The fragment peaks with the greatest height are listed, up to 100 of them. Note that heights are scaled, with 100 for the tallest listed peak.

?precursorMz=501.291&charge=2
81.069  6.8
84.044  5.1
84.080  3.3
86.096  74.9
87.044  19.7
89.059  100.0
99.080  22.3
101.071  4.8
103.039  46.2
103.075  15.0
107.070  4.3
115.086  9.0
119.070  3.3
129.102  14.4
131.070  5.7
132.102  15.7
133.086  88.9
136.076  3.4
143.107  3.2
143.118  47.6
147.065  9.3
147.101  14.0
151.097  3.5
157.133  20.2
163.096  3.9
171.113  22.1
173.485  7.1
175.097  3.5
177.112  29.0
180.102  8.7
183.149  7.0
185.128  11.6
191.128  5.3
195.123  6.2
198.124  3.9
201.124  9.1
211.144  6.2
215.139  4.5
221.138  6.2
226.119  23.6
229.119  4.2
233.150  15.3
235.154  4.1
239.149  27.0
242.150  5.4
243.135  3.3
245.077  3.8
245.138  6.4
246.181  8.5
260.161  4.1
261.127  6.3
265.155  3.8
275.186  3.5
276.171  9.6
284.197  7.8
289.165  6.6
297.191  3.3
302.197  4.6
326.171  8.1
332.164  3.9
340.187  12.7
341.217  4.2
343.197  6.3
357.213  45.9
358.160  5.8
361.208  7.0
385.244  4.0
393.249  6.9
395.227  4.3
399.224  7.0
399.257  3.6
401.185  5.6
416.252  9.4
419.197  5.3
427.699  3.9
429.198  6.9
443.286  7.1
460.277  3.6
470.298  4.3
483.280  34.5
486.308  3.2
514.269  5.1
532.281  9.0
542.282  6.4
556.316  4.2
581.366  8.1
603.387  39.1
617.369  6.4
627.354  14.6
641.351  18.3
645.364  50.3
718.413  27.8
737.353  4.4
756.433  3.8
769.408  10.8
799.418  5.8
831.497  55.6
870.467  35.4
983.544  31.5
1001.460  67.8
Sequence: LM[Oxidation]ASLLPQL
Chance of being right: 99%
Other contenders: nothing close
Modifications: oxidation on M2 | Molecular formula: C45H80N10O13S | Monoisotopic mass: 1000.5627 Da | Share of listed intensity explained: 21% | Backbone bonds with an ion: 7 of 8 | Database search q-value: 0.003 | Source protein: Nck-associated protein 1-like (NCKAP1L, P55160) | Protein positions: 890-898 | Protein's organism: Homo sapiens | Precursor neutral mass: 1000.567 Da
Interpreted peaks: [(132.102, "y1"), (260.161, "y2"), (357.213, "y3"), (470.298, "y4"), (261.127, "b2"), (332.164, "b3"), (419.197, "b4"), (532.281, "b5"), (645.364, "b6"), (242.150, "y2-18"), (243.135, "y2-17"), (340.187, "y3-17"), (401.185, "b4-18"), (514.269, "b5-18"), (581.366, "b6-64"), (627.354, "b6-18"), (617.369, "a6"), (385.244, "int. ASLL"), (84.044, "imm Q-17"), (86.096, "imm L/I"), (101.071, "imm Q")]
Probable second peptide in the scan: ALEDLVQTL [z=2] - b2 185.128, y2 233.150, y3 361.208, b4 429.198, y4 460.277, b5 542.282, b6 641.351, b7 769.408

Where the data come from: Sample source (organism): Homo sapiens. The sample: run type: fraction series; strain: SK-N-MC expressing HLA-A*02:01; material: cells; health: Ewing sarcoma; treatment: untreated; extract: HLA class I peptides (bb7.2 immunoprecipitation); fraction: 8. No enzymatic digestion preceded the measurement of these peptides. The instrument was Orbitrap Fusion.